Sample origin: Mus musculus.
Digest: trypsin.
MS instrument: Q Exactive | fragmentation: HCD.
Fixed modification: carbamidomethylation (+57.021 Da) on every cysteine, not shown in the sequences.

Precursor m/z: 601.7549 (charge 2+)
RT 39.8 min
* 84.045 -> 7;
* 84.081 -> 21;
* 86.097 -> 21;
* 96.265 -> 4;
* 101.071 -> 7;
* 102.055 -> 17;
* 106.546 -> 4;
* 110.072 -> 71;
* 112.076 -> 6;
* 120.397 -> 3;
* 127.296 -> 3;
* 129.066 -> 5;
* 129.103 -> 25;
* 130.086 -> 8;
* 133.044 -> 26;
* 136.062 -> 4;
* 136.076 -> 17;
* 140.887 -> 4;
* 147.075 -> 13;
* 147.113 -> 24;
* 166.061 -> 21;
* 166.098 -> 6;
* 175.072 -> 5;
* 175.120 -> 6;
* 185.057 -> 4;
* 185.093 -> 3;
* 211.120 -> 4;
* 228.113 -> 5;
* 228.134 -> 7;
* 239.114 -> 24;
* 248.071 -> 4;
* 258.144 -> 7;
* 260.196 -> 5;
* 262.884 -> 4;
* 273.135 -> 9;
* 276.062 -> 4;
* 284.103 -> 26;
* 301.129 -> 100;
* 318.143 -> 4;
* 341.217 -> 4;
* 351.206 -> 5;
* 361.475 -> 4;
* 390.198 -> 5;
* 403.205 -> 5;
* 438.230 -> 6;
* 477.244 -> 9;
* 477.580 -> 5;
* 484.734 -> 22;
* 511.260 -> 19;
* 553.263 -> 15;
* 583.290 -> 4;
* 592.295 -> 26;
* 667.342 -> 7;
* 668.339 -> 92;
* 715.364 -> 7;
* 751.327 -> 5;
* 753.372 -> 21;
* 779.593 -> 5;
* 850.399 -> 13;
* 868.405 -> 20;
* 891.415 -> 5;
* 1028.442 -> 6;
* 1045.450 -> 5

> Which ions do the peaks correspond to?
y1 +K	147.113
y3 +YQ	438.230
y4 +D	553.263
y6 +SL	753.372
y7 +D	868.405
y8 +C	1028.442
b2 +SS	175.072
y1-H2O	129.103
y1-NH3	130.086
y2-NH3	258.144
y7-H2O	850.399
a2	147.075
immonium Q-NH3	84.045
immonium K-NH3	84.081
immonium L/I	86.097
immonium Q	101.071
immonium C(cam)	133.044
immonium Y	136.076

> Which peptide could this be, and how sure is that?
SSCDSLDYQK
ID confidence: 99%

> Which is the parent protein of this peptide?
Origin recognition complex subunit 1 (Orc1, Q9Z1N2), residues 254 to 263.

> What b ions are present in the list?
b2.